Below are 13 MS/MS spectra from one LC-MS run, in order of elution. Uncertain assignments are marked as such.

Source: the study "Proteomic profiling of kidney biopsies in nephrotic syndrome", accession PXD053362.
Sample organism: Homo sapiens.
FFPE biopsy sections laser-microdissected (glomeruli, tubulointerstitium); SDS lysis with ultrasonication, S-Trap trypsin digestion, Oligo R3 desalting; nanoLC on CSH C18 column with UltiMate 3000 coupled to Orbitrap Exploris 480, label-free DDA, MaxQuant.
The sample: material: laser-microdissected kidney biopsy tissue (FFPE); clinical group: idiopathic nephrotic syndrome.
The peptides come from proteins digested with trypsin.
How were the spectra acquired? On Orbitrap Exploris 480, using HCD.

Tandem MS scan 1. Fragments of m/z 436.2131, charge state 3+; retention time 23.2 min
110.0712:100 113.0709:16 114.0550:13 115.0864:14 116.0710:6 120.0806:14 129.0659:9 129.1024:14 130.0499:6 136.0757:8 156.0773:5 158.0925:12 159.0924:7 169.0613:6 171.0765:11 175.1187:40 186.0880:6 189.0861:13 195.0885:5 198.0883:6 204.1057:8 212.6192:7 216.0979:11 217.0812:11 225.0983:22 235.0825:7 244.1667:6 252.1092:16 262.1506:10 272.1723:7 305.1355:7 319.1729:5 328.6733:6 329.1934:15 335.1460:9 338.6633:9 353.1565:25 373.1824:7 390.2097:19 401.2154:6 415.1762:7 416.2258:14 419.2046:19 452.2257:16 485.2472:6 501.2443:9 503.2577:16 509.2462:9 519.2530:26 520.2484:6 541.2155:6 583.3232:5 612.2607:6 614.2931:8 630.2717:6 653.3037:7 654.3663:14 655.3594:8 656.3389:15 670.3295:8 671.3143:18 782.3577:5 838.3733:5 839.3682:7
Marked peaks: nothing assigned
Candidate: none found
Neutral mass: 1305.617 Da

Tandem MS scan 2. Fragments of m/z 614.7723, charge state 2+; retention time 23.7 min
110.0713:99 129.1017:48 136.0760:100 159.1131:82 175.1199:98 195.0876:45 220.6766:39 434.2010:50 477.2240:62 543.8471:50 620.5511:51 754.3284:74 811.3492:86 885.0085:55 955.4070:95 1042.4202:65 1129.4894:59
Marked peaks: y1 +R (175.12) | y5 (477.22) | y8 +GGY (754.33) | y9 +G (811.35) | y11 +GS (955.41) | y12 +S (1042.42) | y13 +S (1129.49) | a2 (159.11) | imm(Y) (136.08)
Candidate: VSSGSGGGYGGGMR, 0.99
Mods: none; Taxon: Homo sapiens; Neutral mass: 1227.530 Da; Stretches of unproven order: G4-S5, G7-Y9, G10-M13

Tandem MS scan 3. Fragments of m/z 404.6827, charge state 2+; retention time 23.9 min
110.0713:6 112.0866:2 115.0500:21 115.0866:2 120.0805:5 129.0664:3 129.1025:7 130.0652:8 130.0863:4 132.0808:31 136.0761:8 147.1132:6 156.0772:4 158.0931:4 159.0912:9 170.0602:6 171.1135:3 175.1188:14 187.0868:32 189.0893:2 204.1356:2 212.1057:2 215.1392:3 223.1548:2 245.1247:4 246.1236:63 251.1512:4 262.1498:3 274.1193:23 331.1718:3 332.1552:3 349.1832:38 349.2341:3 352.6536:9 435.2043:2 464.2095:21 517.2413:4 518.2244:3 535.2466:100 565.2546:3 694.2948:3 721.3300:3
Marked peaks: y1 +R (175.12) | y2 +S (262.15) | y3 +S (349.18) | y4 +D (464.21) | y5 +A (535.25) | y6 +W (721.33) | b2 +SW (274.12) | y1-NH3 (158.09) | y2-NH3 (245.12) | y3-H2O (331.17) | y3-NH3 (332.16) | y5-H2O (517.24) | y5-NH3 (518.22) | y6-NH3++ (352.65) | a2 (246.12) | imm(R-NH3) (112.09) | imm(W) (159.09)
Candidate: SWADSSR, 0.99
Mods: none; Taxon: Homo sapiens; Neutral mass: 807.351 Da; Stretches of unproven order: none

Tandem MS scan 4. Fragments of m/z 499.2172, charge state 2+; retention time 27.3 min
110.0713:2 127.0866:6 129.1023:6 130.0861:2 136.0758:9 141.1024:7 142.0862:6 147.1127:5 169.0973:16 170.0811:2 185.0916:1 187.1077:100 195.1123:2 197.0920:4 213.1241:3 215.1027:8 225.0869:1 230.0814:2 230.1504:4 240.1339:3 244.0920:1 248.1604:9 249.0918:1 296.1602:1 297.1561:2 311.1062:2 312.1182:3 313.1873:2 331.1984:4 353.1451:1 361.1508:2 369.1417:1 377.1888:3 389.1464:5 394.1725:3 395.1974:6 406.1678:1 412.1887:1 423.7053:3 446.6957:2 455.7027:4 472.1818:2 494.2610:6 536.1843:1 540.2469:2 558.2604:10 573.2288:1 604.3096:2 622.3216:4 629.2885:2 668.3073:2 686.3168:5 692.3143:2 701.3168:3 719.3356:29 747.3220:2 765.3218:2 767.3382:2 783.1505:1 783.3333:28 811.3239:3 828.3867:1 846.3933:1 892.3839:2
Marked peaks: y1 +K (147.11) | y2 +T (248.16) | y3 +M(ox) (395.20) | y4 +Y (558.26) | y5 +A (629.29) | y6 +G (686.32) | y7 +D(-h2o) (783.33) | b2 +DV (215.10) | b3 +D(-h2o) (312.12) | b4 +G (369.14) | y1-H2O (129.10) | y1-NH3 (130.09) | y2-H2O (230.15) | y3-CH4SO (331.20) | y3-H2O (377.19) | y4-CH4SO (494.26) | y4-H2O (540.25) | y6-CH4SO (622.32) | y6-H2O (668.31) | y7-CH4SO (719.34) | y7-H2O (765.32) | b2-H2O (197.09) | a2 (187.11) | M(ox)T internal (249.09) | YM(ox) internal (311.11) | D(-h2o)GAY internal (389.15) | imm(Y) (136.08)
Candidate: DVD(-h2o)GAYM(ox)TK, 0.90
Mods: dehydration on D3 and oxidation on M7; Taxon: Homo sapiens; Neutral mass: 996.420 Da; Stretches of unproven order: D1-V2

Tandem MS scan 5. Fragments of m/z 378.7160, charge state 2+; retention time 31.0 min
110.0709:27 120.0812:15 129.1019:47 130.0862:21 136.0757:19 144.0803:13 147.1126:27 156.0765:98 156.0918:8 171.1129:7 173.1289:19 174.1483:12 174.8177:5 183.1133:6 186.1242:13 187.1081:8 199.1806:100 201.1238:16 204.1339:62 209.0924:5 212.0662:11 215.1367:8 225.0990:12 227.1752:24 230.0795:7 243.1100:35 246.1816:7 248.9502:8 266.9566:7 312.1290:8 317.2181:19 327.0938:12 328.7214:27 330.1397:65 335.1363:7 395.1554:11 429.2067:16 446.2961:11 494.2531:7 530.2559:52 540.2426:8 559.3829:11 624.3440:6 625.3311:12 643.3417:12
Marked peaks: y1 +H (156.08) | y2 +S (243.11) | y3 +S (330.14) | y4 +V (429.21) | y5 +T (530.26) | y6 +L (643.34) | b2 +LL (227.18) | y2-H2O (225.10) | y3-H2O (312.13) | y6-H2O (625.33) | a2 (199.18) | TV-CO internal (173.13) | TV-H2O internal (183.11) | VS internal (187.11) | TV internal (201.12) | LT internal (215.14) | imm(H) (110.07)
Candidate: LLTVSSH, 0.99
Mods: none; Taxon: Homo sapiens; Neutral mass: 755.417 Da; Stretches of unproven order: none

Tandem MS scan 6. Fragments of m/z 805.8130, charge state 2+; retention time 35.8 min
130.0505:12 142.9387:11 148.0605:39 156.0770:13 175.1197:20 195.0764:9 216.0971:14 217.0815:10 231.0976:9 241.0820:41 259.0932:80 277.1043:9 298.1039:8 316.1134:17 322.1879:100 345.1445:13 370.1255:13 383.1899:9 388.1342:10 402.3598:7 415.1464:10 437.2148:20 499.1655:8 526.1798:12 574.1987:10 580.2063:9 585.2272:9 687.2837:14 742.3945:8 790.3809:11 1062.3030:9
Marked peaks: y1 +E (148.06) | y2 +E (277.10) | y5 +SSE (580.21) | b2 +EE (259.09) | b3 +E (388.13) | b5 +EG (574.20) | b6 +I (687.28) | y1-H2O (130.05) | b2-H2O (241.08) | b3-H2O (370.13) | b4-H2O (499.17) | a2 (231.10) | SQ internal (216.10) | ES internal (217.08) | EEG-H2O internal (298.10) | EEG internal (316.11)
Candidate: EEEEGISQESSEEE, 0.99
Mods: none; Taxon: Homo sapiens; Neutral mass: 1609.611 Da; Stretches of unproven order: E4-G5, S7-E9, S10-E12

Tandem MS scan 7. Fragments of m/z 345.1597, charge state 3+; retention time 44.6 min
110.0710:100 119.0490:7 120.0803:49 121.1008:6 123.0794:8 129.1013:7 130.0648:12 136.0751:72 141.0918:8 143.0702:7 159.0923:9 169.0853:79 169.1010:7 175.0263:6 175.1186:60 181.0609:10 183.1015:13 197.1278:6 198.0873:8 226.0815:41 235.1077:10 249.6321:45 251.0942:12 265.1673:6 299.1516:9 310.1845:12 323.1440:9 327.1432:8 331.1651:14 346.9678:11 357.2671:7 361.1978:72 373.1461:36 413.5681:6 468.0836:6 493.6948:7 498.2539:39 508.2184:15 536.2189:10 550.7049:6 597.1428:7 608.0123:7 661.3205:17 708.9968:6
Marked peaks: y1 +R (175.12) | y2 +W (361.20) | y3 +H (498.25) | y3++ (249.63) | y4 +Y (661.32) | y4++ (331.17) | b2 +QD(-h2o) (226.08) | b3 +F (373.15) | b4 +Y (536.22) | a2 (198.09) | a4 (508.22) | imm(H) (110.07) | imm(F) (120.08) | imm(Y) (136.08) | imm(W) (159.09)
Candidate: QD(-h2o)FYHWR, 0.85
Mods: dehydration on D2; Taxon: Homo sapiens; Neutral mass: 1032.457 Da; Stretches of unproven order: Q1-D2

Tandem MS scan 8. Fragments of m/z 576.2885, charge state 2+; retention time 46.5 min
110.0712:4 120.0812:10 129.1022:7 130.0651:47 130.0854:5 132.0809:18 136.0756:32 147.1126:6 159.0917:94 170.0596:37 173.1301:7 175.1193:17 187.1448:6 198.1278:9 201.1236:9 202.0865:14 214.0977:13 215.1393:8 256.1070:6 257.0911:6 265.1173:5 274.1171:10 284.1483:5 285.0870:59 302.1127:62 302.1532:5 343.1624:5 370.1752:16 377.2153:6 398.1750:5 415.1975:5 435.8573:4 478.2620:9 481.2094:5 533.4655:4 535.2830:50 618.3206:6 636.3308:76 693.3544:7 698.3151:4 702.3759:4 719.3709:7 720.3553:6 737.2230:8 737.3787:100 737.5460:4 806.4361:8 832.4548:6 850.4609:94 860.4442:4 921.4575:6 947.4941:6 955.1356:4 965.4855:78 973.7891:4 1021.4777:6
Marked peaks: y1 +R (175.12) | y3 +TT (377.22) | y4 +T (478.26) | y5 +G (535.28) | y6 +T (636.33) | y7 +T (737.38) | y8 +L (850.46) | y9 +D (965.49) | b2 +WD (302.11) | b3 +L (415.20) | y6-H2O (618.32) | y7-H2O (719.37) | y7-NH3 (720.36) | y8-H2O (832.45) | a2 (274.12) | LT-CO internal (187.14) | LT internal (215.14) | imm(W) (159.09)
Candidate: WDLTTGTTTR, 0.99
Mods: none; Taxon: Homo sapiens; Neutral mass: 1150.562 Da; Stretches of unproven order: none

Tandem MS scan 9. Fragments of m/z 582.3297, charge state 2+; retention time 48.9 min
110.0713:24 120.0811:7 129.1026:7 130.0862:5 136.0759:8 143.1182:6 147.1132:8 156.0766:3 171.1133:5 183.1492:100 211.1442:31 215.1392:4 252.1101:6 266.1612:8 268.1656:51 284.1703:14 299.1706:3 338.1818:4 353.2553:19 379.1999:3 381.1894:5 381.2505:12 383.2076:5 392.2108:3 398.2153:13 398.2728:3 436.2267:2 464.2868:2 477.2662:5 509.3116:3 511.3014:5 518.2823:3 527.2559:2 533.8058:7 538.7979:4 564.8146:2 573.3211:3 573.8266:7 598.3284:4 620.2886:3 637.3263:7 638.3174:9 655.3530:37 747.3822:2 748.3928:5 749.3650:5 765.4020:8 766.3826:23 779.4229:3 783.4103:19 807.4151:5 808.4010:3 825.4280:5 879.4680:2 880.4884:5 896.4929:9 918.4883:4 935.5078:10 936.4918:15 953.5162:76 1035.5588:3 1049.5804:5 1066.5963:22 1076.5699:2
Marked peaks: y1 +K (147.11) | y2 +H (284.17) | y3 +N (398.22) | y4 +I (511.30) | y5 +S (598.33) | y6 +G (655.35) | y7 +Q (783.41) | y7++ (392.21) | y8 +L (896.49) | y9 +G (953.52) | y9++ (477.27) | y10 +L (1066.60) | y10++ (533.81) | b2 +PL (211.14) | b3 +G (268.17) | b4 +L (381.25) | b5 +Q (509.31) | b9 (880.49) | y1-H2O (129.10) | y1-NH3 (130.09) | y2-H2O (266.16) | y3-NH3 (381.19) | y6-NH3 (638.32) | y7-H2O (765.40) | y7-NH3 (766.38) | y7-H2O++ (383.21) | y8-NH3 (879.47) | y9-H2O (935.51) | y9-NH3 (936.49) | y10-NH3 (1049.58) | a2 (183.15) | a4 (353.26) | precursor-H2O++ (573.32) | LG-CO internal (143.12) | LG internal (171.11) | NH internal (252.11) | GLQ internal (299.17) | imm(H) (110.07)
Candidate: PLGLQGSINHK, 0.99
Mods: none; Taxon: Homo sapiens; Neutral mass: 1162.645 Da; Stretches of unproven order: none

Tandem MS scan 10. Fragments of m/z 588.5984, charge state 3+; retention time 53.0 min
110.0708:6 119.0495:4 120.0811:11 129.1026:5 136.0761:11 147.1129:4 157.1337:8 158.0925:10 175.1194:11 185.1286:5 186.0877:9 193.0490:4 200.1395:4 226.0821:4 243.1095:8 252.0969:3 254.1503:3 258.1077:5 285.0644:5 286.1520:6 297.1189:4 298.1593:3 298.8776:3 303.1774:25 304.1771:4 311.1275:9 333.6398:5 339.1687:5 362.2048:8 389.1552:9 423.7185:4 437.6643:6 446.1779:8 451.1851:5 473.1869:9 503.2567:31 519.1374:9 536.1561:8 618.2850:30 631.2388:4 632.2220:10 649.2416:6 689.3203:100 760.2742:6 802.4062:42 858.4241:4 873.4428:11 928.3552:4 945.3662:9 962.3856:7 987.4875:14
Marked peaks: y1 +R (175.12) | y2 +Q (303.18) | y4 +AE (503.26) | y5 +D (618.29) | y6 +A (689.32) | y7 +I (802.41) | y8 +A (873.44) | y9 +N (987.49) | b4 (536.16) | b5 +L (649.24) | b8 +QNA (962.39) | y1-NH3 (158.09) | y2-NH3 (286.15) | b4-NH3 (519.14) | b5-H2O (631.24) | b5-NH3 (632.22) | b6-NH3 (760.27) | b8-NH3 (945.37) | AI-CO internal (157.13) | AI internal (185.13) | AN internal (186.09) | QN internal (243.11) | EQ internal (258.11)
Candidate: QC(cys)ANLQNAIADAEQR, 0.85
Mods: cysteinylation on C2; Taxon: Homo sapiens; Neutral mass: 1762.773 Da; Stretches of unproven order: Q1-N4, A12-E13

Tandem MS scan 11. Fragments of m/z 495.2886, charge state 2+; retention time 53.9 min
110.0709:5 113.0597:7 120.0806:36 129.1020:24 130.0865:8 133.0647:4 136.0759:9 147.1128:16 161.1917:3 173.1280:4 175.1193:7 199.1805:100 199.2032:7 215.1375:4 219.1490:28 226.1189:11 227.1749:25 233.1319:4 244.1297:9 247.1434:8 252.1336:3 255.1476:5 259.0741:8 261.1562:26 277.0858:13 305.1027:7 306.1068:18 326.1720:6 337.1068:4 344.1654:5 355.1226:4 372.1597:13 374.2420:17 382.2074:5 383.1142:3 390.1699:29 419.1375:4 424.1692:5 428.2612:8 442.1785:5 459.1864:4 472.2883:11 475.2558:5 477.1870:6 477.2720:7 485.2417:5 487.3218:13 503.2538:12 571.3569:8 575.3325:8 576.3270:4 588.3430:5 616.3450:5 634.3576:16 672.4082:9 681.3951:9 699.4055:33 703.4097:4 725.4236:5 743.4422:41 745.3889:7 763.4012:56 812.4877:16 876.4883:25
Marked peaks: y1 +K (147.11) | y2 +N (261.16) | y3 +L (374.24) | y4 +I (487.32) | y5 +M(ox) (634.36) | y6 +E (763.40) | y6++ (382.21) | y7 +L (876.49) | b2 +LL (227.17) | b4 +EM(ox) (503.25) | b5 +I (616.35) | y1-H2O (129.10) | y1-NH3 (130.09) | y2-NH3 (244.13) | y6-CH4SO (699.41) | y6-H2O (745.39) | y7-CH4SO (812.49) | b4-H2O (485.24) | a2 (199.18) | a4 (475.26) | a5 (588.34) | EM(ox)-H2O internal (259.07) | EM(ox) internal (277.09) | LEM(ox)-H2O internal (372.16) | LEM(ox) internal (390.17)
Candidate: LLEM(ox)ILNK, 0.99
Mods: oxidation on M4; Taxon: Homo sapiens; Neutral mass: 988.563 Da; Stretches of unproven order: none

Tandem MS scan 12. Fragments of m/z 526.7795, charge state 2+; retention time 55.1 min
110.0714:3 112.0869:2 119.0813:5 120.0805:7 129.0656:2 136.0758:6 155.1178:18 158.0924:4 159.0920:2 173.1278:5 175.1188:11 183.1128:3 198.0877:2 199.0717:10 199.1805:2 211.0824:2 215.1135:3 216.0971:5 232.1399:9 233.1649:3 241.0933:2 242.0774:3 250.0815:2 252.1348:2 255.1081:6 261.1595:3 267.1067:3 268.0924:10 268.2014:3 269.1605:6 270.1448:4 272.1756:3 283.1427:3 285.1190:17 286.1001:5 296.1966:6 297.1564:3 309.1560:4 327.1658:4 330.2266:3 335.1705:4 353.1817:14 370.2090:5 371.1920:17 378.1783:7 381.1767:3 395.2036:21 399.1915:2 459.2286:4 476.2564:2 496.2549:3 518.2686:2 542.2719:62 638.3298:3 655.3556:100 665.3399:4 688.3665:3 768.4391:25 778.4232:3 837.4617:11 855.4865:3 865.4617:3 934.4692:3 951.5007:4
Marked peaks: y1 +R (175.12) | y2 +G (232.14) | y3 +Y (395.20) | y4 +F (542.27) | y5 +L (655.36) | y6 +I (768.44) | y7 +S(-h2o) (837.46) | y8 +N (951.50) | y8++ (476.26) | b2 +TN (216.10) | b3 +S(-h2o) (285.12) | y1-NH3 (158.09) | y2-NH3 (215.11) | y3-NH3 (378.18) | y5-NH3 (638.33) | y8-NH3 (934.47) | b2-H2O (198.09) | b2-NH3 (199.07) | b3-H2O (267.11) | b3-NH3 (268.09) | b4-NH3 (381.18) | precursor-NH3++ (518.27) | S(-h2o)I-CO internal (155.12) | S(-h2o)I internal (183.11) | LF-CO internal (233.16) | LF internal (261.16) | S(-h2o)IL internal (296.20) | NS(-h2o)I internal (297.16) | imm(R-NH3) (112.09) | imm(F) (120.08) | imm(Y) (136.08)
Candidate: TNS(-h2o)ILFYGR, 0.90
Mods: dehydration on S3; Neutral mass: 1051.544 Da; Stretches of unproven order: none

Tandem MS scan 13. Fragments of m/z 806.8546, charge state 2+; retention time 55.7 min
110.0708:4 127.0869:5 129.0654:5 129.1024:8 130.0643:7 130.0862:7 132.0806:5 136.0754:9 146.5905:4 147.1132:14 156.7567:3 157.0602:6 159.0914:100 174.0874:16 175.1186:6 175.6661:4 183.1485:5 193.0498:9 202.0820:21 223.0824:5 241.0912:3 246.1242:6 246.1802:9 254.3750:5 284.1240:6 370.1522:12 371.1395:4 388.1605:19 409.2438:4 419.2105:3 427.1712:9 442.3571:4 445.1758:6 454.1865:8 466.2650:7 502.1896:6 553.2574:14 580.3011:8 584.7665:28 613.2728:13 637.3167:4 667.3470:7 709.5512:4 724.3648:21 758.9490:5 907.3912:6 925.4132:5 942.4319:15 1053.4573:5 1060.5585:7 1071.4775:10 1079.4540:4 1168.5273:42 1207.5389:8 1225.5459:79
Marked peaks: y1 +K (147.11) | y2 +V (246.18) | y3 +Y (409.24) | y4 +G (466.27) | y5 +N (580.30) | y6 +S (667.35) | y7 +G (724.36) | y8 +W(diox) (942.43) | y9 +E (1071.48) | y10 +P (1168.53) | y10++ (584.77) | y11 +G (1225.55) | y11++ (613.27) | b2 +NS (202.08) | b3 +W (388.16) | b4 +G (445.18) | y1-H2O (129.10) | y1-NH3 (130.09) | y8-NH3 (925.41) | y9-H2O (1053.46) | y11-H2O (1207.54) | b3-H2O (370.15) | b3-NH3 (371.14) | b4-H2O (427.17) | a2 (174.09) | GPE internal (284.12) | GPEW(diox) internal (502.19) | imm(Y) (136.08) | imm(W) (159.09)
Candidate: NSWGPEW(diox)GSNGYVK, 0.90
Mods: dioxidation on W7; Taxon: Homo sapiens; Neutral mass: 1611.695 Da; Stretches of unproven order: N1-S2